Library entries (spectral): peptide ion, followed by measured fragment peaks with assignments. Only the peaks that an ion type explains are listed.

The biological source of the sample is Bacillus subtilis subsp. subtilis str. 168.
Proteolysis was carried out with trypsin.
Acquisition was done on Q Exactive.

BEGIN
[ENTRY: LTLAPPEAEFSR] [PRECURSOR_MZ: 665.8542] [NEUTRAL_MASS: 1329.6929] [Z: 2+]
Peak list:
mz:102.06 | h:28 | id:imm. E
mz:120.08 | h:170 | id:imm. F
mz:141.10 | h:16 | id:int. AP-CO
mz:157.13 | h:48 | id:int. LA-CO
mz:169.10 | h:22 | id:int. AP
mz:175.12 | h:30 | id:y1
mz:185.13 | h:46 | id:int. LA
mz:187.14 | h:74 | id:a2
mz:197.13 | h:105 | id:b2-H2O
mz:215.14 | h:118 | id:b2
mz:286.17 | h:89 | id:int. TLA
mz:310.21 | h:315 | id:b3-H2O
mz:328.22 | h:52 | id:b3
mz:371.26 | h:21 | id:a4
mz:399.26 | h:25 | id:b4
mz:409.22 | h:18 | id:y3
mz:609.30 | h:43 | id:y5
mz:835.39 | h:238 | id:y7
mz:915.42 | h:16 | id:y8-NH3
mz:932.45 | h:999 | id:y8
mz:1003.49 | h:63 | id:y9
mz:1116.57 | h:65 | id:y10
END
Est. probability: 0.99